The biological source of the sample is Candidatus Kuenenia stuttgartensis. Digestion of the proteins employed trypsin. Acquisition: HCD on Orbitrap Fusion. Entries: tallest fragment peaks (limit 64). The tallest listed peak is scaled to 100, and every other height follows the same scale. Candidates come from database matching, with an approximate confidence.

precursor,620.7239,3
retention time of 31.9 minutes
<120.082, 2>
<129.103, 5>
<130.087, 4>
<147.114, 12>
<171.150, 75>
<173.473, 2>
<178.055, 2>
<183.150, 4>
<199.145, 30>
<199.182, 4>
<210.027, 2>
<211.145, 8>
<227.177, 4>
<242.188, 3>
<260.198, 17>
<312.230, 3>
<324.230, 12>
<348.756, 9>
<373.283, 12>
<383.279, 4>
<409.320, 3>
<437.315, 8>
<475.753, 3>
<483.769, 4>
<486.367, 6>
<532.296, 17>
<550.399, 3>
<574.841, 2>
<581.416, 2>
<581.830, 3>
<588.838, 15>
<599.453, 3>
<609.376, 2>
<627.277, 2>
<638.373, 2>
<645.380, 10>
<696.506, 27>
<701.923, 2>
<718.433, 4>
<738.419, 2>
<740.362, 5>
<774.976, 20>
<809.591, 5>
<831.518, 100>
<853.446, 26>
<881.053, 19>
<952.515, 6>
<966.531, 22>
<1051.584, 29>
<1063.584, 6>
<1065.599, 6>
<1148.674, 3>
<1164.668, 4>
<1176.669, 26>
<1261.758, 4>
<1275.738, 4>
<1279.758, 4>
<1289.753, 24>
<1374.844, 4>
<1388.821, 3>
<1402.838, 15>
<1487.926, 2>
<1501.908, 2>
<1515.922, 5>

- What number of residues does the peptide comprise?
  It contains 16 residues.

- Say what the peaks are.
  147.114,y(1)
260.198,y(2)
373.283,y(3)
486.367,y(4)
599.453,y(5)
696.506,y(6)
348.756,y(6)(2+)
809.591,y(7)
1279.758,y(11)
718.433,y(12)(2+)
774.976,y(13)(2+)
831.518,y(14)(2+)
881.053,y(15)(2+)
199.145,b(2)
312.230,b(3)
581.416,b(5)
1051.584,b(9)
1164.668,b(10)
129.103,y(1)-H2O
130.087,y(1)-NH3
242.188,y(2)-H2O
1261.758,y(11)-H2O
171.150,a(2)
183.150,internal IP-CO
199.182,internal LL-CO
211.145,internal IP
227.177,internal LL
324.230,internal IPL
383.279,internal LLR
437.315,internal IPLI
550.399,internal PLIII

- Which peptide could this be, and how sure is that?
  VVLLRPEEDIPLIIIK
Estimated probability: 0.99

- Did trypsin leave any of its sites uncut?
  Zero.

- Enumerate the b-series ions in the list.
  b2, b3, b5, b9 and b10.

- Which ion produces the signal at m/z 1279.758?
  The peak at m/z 1279.758 is y(11): the last 11 residues (PEEDIPLIIIK), charge 1+.